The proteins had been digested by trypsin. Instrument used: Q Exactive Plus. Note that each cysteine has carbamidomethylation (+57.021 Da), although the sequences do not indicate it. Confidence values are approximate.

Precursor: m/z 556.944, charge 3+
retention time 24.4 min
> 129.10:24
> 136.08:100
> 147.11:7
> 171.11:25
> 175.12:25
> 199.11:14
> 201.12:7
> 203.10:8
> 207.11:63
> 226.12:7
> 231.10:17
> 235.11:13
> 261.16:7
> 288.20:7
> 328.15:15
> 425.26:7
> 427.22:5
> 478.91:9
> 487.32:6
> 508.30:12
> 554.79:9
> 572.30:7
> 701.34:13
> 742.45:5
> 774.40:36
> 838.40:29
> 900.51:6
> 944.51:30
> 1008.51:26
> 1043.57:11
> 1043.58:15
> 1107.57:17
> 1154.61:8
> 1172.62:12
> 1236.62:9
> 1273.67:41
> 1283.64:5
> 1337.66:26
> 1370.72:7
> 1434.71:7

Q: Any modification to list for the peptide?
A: Yes. Mods: oxidation on M11.

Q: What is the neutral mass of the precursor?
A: The m/z less the proton mass (1.00728), all multiplied by 3, is 1667.810 Da.

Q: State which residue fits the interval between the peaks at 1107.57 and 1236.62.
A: Subtraction gives 129.05, which matches the residue mass of glutamate (E) (129.04).

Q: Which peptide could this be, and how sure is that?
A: YAPTEVGLHEM[+15.9949]HIR
Chance of being right: 99%

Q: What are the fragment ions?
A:
136.08 immonium Y
171.11 internal GL
175.12 y(1)
199.11 internal PT
203.10 internal TE-CO
207.11 a(2)
231.10 internal TE
235.11 b(2)
288.20 y(2)
328.15 internal PTE
425.26 y(3)
427.22 internal PTEV
478.91 y(12)+++
508.30 y(4)-CH4SO
572.30 y(4)
701.34 y(5)
774.40 y(6)-CH4SO
838.40 y(6)
944.51 y(8)-CH4SO
1008.51 y(8)
1043.58 y(9)-CH4SO
1107.57 y(9)
1172.62 y(10)-CH4SO
1236.62 y(10)
1273.67 y(11)-CH4SO
1337.66 y(11)
1370.72 y(12)-CH4SO
1434.71 y(12)